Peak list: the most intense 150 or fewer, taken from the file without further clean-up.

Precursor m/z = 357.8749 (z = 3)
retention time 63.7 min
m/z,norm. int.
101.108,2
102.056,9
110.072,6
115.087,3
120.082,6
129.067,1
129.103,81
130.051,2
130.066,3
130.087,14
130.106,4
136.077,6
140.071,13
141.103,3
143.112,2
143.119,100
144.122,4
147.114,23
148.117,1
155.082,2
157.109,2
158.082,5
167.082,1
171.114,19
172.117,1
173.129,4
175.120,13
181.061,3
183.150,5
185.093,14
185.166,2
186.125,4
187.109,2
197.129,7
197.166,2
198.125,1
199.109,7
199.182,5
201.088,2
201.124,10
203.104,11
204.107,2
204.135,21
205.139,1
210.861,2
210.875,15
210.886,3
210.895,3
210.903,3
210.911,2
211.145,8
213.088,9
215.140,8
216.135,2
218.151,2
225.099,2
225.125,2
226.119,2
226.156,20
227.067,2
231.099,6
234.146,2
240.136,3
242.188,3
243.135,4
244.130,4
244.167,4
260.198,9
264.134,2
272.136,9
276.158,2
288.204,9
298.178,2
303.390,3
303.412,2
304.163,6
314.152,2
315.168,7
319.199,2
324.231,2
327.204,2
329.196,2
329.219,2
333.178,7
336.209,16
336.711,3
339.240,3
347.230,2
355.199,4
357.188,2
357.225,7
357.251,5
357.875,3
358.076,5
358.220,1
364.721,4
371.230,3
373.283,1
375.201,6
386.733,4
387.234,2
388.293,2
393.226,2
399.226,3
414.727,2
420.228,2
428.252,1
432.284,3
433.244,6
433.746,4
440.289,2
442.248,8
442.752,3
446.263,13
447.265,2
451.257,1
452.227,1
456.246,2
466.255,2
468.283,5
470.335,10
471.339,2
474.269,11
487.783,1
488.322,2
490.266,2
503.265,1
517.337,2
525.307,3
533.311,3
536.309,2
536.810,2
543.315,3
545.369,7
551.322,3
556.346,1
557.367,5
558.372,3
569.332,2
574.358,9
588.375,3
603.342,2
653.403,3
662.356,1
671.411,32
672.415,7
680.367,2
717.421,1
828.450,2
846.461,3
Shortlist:
1. GLETPKIEGK	high, 99%
Modifications: none; Precursor error: +5.3 ppm; Explained intensity: 49%; Source protein: glutaryl-CoA dehydrogenase (ETF) (152078_at, Q9VMC6); Residues: 227-236; Species: Drosophila melanogaster; Observed mass: 1070.603 Da; Order taken from the database: G1-L2
Fragment annotation:
101.108 immonium K
102.056 immonium E
129.103 y1-H2O
130.087 y1-NH3
143.119 a2
144.122 a2 M+1
147.114 y1
148.117 y1 M+1
171.114 b2
172.117 b2 M+1
186.125 y2-H2O
187.109 y2-NH3
204.135 y2
205.139 y2 M+1
315.168 y3-H2O
327.204 y6-H2O^2+
333.178 y3
336.209 y6^2+
336.711 y6^2+ M+1
339.240 internal-PKI
357.875 p^3+
371.230 internal-KIE
386.733 y7^2+
387.234 y7^2+ M+1
428.252 y4-H2O
440.289 internal-TPKI
442.248 y8-H2O^2+
442.752 y8-H2O^2+ M+1
446.263 y4
447.265 y4 M+1
451.257 y8^2+
456.246 internal-ETPK
468.283 internal-PKIE
525.307 internal-PKIEG
536.309 p^2+
536.810 p^2+ M+1
556.346 y5-H2O
574.358 y5
653.403 y6-H2O
671.411 y6
672.415 y6 M+1

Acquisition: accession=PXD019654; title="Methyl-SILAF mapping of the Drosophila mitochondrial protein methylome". Organism: Drosophila melanogaster. The protease used was trypsin. Acquired with HCD fragmentation.